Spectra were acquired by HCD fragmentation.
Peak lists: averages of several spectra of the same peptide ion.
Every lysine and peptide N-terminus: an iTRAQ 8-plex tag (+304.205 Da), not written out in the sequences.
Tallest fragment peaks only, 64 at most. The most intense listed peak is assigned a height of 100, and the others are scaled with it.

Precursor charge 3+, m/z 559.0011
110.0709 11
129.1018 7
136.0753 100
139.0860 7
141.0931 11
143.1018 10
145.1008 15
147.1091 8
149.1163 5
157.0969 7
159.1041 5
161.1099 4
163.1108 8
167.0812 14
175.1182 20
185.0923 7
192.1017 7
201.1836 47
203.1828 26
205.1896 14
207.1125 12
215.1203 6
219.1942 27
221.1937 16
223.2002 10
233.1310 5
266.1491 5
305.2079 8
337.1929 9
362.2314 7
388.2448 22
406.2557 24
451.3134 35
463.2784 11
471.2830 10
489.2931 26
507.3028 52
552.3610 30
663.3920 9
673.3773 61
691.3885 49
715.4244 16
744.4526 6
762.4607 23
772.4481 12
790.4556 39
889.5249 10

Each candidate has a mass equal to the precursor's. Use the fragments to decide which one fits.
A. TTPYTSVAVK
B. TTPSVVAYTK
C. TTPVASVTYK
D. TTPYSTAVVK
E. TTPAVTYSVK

The answer is B, TTPSVVAYTK. Matched b and y ions stand at 3 for A, 8 for B, 4 for C, 3 for D and 3 for E.

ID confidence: 99%
Fragment matches: Imm-Y (136.0753), internal PS-28 (157.0969), internal PS-18 (167.0812), internal PS (185.0923), tag ion (305.2079), b1 (406.2557), y1 (451.3134), b2-18 (489.2931), b2 (507.3028), y2 (552.3610), a4 (663.3920), b4-18 (673.3773), b4 (691.3885), y3 (715.4244), a5 (762.4607), b5-18 (772.4481), b5 (790.4556), b6 (889.5249)